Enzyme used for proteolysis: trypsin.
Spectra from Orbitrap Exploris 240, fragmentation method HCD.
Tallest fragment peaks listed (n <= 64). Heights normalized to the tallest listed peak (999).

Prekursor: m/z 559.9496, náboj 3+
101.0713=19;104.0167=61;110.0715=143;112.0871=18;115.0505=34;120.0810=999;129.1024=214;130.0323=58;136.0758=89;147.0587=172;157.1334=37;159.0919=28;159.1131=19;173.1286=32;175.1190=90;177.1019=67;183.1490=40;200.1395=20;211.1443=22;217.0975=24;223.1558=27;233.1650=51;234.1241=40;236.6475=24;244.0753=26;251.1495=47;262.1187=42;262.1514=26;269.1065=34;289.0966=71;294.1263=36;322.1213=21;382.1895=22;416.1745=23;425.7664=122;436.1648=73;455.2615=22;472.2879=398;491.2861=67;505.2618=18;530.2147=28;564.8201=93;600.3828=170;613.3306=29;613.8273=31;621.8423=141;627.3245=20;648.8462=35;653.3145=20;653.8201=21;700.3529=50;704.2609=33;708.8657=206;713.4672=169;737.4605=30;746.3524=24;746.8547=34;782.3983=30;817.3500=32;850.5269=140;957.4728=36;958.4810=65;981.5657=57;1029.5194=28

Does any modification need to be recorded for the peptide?
Yes, this peptide has propionamide on C4.

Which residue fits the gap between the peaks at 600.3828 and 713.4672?
The gap amounts to 113.0844; the matching residue is leucine or isoleucine (L/I) at residue mass 113.0841.

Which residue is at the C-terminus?
R, that is, arginine.

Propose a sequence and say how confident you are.
GGFC(pam)NFMHLKPISR
Certainty: fairly high, 90%

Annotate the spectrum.
Imm-H at 110.0715, Imm-R-17 at 112.0871, b2 at 115.0505, Imm-F at 120.0810, y1 at 175.1190, internal PI-28 at 183.1490, internal PI at 211.1443, internal HL-28 at 223.1558, a3 at 234.1241, y4^2 at 236.6475, internal HL at 251.1495, b3 at 262.1187, y2 at 262.1514, internal MH at 269.1065, internal C(pam)N at 289.0966, internal FC(pam)-28 at 294.1263, internal FC(pam) at 322.1213, internal MHL at 382.1895, internal FMH at 416.1745, y7^2 at 425.7664, b4 at 436.1648, y4-17 at 455.2615, y4 at 472.2879, y8^2 at 491.2861, internal NFMH at 530.2147, y9^2 at 564.8201, y5 at 600.3828, y10-17^2 at 613.3306, y10-17^2 iso1 at 613.8273, y10^2 at 621.8423, y11-17^2 at 700.3529, y11^2 at 708.8657, y6 at 713.4672, y12^2 at 782.3983, y7 at 850.5269, y8 at 981.5657

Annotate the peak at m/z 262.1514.
Identity of m/z 262.1514: y2 - the last 2 residues (SR), charge 1+.